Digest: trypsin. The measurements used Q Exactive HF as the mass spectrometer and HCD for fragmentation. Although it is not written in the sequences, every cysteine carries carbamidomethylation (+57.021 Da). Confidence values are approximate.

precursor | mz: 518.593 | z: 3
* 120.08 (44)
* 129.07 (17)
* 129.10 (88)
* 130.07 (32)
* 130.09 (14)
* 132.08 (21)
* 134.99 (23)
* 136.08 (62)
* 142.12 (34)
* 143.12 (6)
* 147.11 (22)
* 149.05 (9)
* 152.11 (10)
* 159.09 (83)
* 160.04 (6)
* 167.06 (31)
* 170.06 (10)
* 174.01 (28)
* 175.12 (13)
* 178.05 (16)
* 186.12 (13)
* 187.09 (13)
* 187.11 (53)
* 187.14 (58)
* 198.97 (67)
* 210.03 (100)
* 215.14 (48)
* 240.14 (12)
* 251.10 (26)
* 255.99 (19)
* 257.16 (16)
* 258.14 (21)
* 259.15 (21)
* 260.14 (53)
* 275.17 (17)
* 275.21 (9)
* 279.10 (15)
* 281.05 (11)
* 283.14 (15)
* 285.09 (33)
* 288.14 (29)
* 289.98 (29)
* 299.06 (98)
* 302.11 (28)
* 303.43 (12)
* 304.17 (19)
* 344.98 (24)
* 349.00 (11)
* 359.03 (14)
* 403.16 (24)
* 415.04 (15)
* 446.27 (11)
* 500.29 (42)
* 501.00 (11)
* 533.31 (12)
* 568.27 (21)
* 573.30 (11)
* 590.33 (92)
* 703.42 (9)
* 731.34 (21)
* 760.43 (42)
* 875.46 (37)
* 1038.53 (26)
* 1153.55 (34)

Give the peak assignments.
y(1) 147.11
y(2) 275.21
y(4) 446.27
y(5) 533.31
y(6) 590.33
y(7) 703.42
y(8) 760.43
y(9) 875.46
y(10) 1038.53
y(11) 1153.55
b(2) 215.14
y(1)-H2O 129.10
y(1)-NH3 130.09
y(6)-NH3 573.30
y(11)-H2O++ 568.27
a(2) 187.14
TWD internal 403.16
imm. Y 136.08
imm. W 159.09

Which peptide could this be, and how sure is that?
ITWDYDGIGSNGKK
P(correct): 0.99
Not ruled out: none

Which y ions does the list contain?
y1, y2, y4, y5, y6, y7, y8, y9, y10 and y11.

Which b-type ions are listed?
b2.

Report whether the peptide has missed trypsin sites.
Number missed: 1, directly after K13.